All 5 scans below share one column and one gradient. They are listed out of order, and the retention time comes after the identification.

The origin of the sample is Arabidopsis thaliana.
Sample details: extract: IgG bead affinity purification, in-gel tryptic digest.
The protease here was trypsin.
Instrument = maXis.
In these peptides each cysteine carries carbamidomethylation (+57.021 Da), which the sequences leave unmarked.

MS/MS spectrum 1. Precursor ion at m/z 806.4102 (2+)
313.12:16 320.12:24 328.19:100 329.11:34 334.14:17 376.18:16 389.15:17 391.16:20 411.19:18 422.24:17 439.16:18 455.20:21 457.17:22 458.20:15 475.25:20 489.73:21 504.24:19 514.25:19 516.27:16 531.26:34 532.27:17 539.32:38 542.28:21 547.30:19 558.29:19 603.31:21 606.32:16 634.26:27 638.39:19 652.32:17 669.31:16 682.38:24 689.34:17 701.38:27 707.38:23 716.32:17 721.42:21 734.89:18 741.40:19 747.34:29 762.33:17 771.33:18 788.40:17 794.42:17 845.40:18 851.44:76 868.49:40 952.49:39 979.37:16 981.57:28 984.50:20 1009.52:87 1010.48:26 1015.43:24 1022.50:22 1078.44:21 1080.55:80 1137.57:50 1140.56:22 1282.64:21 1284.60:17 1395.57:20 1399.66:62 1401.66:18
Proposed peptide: VLDFGAGTGSGFWAVK (confidence 99%)
Peak annotations: 320.12 = DFG internal, 328.19 = b3+, 376.18 = LDF internal, 391.16 = DFGA internal, 475.25 = b4+, 532.27 = b5+, 603.31 = b6+, 707.38 = y6+, 794.42 = y7+, 851.44 = y8+, 952.49 = y9+, 1009.52 = y10+, 1080.55 = y11+, 1137.57 = y12+, 1399.66 = y14+
RT (min): 59.9

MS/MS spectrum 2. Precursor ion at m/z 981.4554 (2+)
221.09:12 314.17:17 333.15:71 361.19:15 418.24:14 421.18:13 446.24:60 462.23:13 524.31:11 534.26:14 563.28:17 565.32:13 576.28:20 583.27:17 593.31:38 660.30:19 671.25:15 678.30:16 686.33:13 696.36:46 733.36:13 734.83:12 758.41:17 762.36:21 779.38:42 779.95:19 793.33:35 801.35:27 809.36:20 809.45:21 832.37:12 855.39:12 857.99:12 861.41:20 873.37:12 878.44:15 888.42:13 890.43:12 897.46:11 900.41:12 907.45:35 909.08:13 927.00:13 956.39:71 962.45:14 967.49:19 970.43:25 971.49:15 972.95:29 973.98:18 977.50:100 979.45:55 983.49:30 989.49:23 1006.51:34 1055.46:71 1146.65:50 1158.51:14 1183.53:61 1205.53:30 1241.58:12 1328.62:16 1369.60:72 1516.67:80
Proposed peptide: ANFIFWQVYDDTTEGR (confidence 99%)
Peak annotations: 333.15 = b3+, 361.19 = y3+, 446.24 = b4+, 462.23 = y4+, 563.28 = y5+, 576.28 = b5-NH3+, 583.27 = y10-H2O++, 593.31 = b5+, 660.30 = y6-H2O+, 678.30 = y6+, 762.36 = b6-NH3+, 779.38 = b6+, 793.33 = y7+, 890.43 = b7-NH3+, 907.45 = b7+, 956.39 = y8+, 972.95 = parent-NH3++, 989.49 = b8-NH3+, 1006.51 = b8+, 1055.46 = y9+, 1183.53 = y10+, 1369.60 = y11+, 1516.67 = y12+
RT (min): 67.5

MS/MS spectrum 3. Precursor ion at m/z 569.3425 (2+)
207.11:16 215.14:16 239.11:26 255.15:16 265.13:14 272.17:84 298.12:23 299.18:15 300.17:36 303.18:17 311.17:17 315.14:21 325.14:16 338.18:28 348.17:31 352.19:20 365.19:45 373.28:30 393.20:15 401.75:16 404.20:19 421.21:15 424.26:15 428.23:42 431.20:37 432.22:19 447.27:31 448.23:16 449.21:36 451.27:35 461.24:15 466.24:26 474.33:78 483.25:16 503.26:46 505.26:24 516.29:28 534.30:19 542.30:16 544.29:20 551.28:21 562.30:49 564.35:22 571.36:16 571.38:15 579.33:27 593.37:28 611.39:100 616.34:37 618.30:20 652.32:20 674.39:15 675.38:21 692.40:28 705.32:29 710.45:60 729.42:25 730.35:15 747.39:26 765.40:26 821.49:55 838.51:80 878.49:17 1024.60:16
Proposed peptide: LWQVHTLLK (confidence 99%)
Peak annotations: 272.17 = a2+, 300.17 = b2+, 338.18 = VHT internal, 352.19 = HTL internal, 373.28 = y3+, 428.23 = b3+, 451.27 = VHTL internal, 474.33 = y4+, 551.28 = WQVH internal, 593.37 = y5-H2O+, 611.39 = y5+, 710.45 = y6+, 747.39 = b6-H2O+, 765.40 = b6+, 821.49 = y7-NH3+, 838.51 = y7+, 878.49 = b7+, 1024.60 = y8+
RT (min): 37.3

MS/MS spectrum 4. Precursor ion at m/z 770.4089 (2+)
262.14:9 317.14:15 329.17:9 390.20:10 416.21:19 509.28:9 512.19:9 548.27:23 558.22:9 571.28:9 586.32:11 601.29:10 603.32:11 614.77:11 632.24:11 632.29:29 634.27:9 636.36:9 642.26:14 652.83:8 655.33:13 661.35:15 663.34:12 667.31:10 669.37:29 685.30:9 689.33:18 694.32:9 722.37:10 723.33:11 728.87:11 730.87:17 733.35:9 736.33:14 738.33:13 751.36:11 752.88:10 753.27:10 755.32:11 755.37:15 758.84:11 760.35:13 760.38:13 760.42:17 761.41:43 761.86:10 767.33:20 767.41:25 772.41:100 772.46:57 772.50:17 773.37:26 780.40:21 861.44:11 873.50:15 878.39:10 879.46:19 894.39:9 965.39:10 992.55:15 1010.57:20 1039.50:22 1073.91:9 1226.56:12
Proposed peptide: TTNVNHLVISAQDK (confidence 99%)
Peak annotations: 262.14 = y2+, 317.14 = b3+, 390.20 = y3+, 416.21 = b4+, 548.27 = y5+, 661.35 = y6+, 667.31 = b6+, 669.37 = y12++, 760.42 = y7+, 761.41 = parent-H2O++, 780.40 = b7+, 861.44 = b8-H2O+, 873.50 = y8+, 879.46 = b8+, 992.55 = b9+, 1010.57 = y9+
RT (min): 25.3

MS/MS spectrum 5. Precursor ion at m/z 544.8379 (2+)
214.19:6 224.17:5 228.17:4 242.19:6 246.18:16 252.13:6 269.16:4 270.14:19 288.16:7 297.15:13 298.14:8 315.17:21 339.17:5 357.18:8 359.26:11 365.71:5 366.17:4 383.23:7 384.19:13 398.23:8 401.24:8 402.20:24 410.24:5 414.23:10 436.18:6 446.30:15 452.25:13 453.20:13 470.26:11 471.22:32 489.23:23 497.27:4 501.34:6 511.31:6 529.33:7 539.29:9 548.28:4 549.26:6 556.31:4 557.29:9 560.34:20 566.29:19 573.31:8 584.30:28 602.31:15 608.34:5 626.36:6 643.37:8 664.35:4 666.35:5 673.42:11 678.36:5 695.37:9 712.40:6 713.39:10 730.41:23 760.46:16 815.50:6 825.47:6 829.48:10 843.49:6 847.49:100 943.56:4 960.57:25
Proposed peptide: KISSINSIVK (confidence 99%)
Peak annotations: 214.19 = a2+, 224.17 = b2-H2O+, 228.17 = y2-H2O+, 242.19 = b2+, 246.18 = y2+, 270.14 = ISS-H2O internal, 288.16 = ISS internal, 297.15 = SIN-H2O internal, 315.17 = SIN internal, 359.26 = y3+, 365.71 = b7++, 401.24 = ISSI internal, 402.20 = SSIN internal, 414.23 = NSIV internal, 446.30 = y4+, 501.34 = a5+, 529.33 = b5+, 560.34 = y5+, 643.37 = b6+, 673.42 = y6+, 712.40 = b7-H2O+, 730.41 = b7+, 760.46 = y7+, 815.50 = a8+, 829.48 = y8-H2O+, 843.49 = b8+, 847.49 = y8+, 960.57 = y9+
RT (min): 23.0